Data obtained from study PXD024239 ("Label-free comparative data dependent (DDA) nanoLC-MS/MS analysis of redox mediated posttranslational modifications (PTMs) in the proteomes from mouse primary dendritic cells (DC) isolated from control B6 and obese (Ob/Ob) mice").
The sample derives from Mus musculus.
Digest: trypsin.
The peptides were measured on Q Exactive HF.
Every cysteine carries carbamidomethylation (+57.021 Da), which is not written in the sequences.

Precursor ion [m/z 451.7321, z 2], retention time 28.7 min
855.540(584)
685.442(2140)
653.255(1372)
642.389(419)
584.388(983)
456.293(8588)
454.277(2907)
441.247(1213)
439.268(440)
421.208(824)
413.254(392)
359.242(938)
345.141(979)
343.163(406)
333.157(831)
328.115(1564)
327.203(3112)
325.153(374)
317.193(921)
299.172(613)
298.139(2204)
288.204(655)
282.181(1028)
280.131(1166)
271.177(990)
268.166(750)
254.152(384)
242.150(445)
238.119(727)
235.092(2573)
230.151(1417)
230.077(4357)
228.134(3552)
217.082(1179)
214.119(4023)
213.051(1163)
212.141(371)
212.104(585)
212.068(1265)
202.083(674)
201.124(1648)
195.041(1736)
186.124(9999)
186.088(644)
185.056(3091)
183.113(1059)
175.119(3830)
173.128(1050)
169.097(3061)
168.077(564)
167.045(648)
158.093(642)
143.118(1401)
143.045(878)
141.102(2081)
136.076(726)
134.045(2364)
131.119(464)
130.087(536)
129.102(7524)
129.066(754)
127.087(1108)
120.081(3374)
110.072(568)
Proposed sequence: NVINVQTD (98%)
Theoretical neutral mass: 901.4505 Da | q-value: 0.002 | Neutral mass: 901.450 Da | Stretches of unproven order: N1-V2, V5-Q6
Fragment ions:
134.045: y1
186.124: a2
214.119: b2
217.082: y2-H2O
235.092: y2
327.203: b3
345.141: y3-H2O
413.254: a4
441.247: b4